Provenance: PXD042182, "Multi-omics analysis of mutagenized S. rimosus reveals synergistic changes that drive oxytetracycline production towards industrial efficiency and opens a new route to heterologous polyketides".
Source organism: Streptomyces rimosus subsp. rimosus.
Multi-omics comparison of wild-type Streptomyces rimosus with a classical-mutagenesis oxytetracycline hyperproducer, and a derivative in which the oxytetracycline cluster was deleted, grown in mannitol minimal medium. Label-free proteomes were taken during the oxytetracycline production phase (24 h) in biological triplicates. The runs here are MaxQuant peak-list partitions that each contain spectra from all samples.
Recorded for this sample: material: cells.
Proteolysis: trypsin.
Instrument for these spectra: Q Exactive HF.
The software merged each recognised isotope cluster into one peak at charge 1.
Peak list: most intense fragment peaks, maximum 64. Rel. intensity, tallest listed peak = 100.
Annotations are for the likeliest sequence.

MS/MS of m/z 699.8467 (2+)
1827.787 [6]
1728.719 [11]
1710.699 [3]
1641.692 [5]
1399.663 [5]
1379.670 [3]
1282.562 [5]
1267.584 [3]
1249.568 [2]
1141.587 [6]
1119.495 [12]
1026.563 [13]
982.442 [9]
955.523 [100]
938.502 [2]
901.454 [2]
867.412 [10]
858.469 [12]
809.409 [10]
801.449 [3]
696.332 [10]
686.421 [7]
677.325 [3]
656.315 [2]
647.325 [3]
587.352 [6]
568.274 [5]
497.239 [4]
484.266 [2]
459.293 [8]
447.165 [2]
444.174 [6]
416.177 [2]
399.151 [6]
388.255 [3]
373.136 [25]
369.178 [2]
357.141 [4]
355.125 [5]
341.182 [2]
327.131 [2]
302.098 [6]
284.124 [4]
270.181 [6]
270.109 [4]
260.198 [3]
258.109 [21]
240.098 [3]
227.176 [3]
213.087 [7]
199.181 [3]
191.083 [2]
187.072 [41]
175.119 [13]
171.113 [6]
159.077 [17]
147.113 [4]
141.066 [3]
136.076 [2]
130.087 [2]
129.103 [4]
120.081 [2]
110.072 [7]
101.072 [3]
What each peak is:
147.113 → y1
260.198 → y2
388.255 → y3
459.293 → y4
587.352 → y5
686.421 → y6
801.449 → y7
858.469 → y8
955.523 → y9
1026.563 → y10
1141.587 → y11
187.072 → b2
258.109 → b3
373.136 → b4
444.174 → b5
129.103 → y1-H2O
130.087 → y1-NH3
938.502 → y9-NH3
240.098 → b3-H2O
355.125 → b4-H2O
159.077 → a2
416.177 → a5
270.109 → int. PGD
284.124 → int. DAP
369.178 → int. PGDV
497.239 → int. PGDVQ
568.274 → int. PGDVQA
101.072 → Q immonium
Suggested sequence: DAADAPGDVQAQIK
Match probability: 0.99
Modified residues: none; Monoisotopic mass: 1397.6787 Da; Explained intensity: 63%; From protein: Thioredoxin (trxA1, A0ABY3YXZ8); Organism: Streptomyces rimosus; Measured neutral mass: 1397.679 Da; Residues the ladder does not order: D1-A2